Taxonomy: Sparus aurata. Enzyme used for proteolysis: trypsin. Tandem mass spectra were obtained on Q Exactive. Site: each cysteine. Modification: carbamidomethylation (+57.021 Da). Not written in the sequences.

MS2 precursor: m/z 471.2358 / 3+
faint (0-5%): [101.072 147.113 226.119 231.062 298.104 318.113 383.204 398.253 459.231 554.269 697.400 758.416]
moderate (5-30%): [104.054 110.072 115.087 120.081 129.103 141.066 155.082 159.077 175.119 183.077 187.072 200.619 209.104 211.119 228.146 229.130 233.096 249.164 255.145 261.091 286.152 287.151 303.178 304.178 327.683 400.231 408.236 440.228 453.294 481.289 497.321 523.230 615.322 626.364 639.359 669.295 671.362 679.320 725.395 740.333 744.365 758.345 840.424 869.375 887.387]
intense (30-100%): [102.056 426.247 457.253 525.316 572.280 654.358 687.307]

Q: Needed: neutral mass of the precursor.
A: It is 1410.686 Da, since (m/z − 1.00728) × 3 gives that value.

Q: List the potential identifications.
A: {"ARPTVEADDGPQR": "almost certain"}

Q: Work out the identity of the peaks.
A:
* 101.07 = Imm-Q
* 102.06 = Imm-E
* 155.08 = internal GP
* 159.08 = internal AD-CO
* 175.12 = y1
* 187.07 = internal AD
* 200.62 = y3 2+
* 211.12 = b2-NH3
* 226.12 = internal PQ
* 228.15 = b2
* 229.13 = y4 2+
* 231.06 = internal DD
* 286.15 = y2-NH3
* 303.18 = y2
* 327.68 = b6 2+
* 383.20 = y3-NH3
* 398.25 = a4
* 400.23 = y3
* 408.24 = b4-H2O
* 426.25 = b4
* 440.23 = y4-NH3
* 457.25 = y4
* 497.32 = a5
* 525.32 = b5
* 554.27 = y5-H2O
* 572.28 = y5
* 626.36 = a6
* 654.36 = b6
* 669.30 = y6-H2O
* 687.31 = y6
* 697.40 = a7
* 725.40 = b7
* 740.33 = y7-H2O
* 758.35 = y7
* 840.42 = b8
* 869.38 = y8-H2O
* 887.39 = y8

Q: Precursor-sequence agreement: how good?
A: That is an error of +0.3 ppm, since the calculated m/z is 471.2357.

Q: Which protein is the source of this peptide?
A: Eukaryotic translation initiation factor 4B (EIF4B, A0A671XHA2), residues 207 to 219.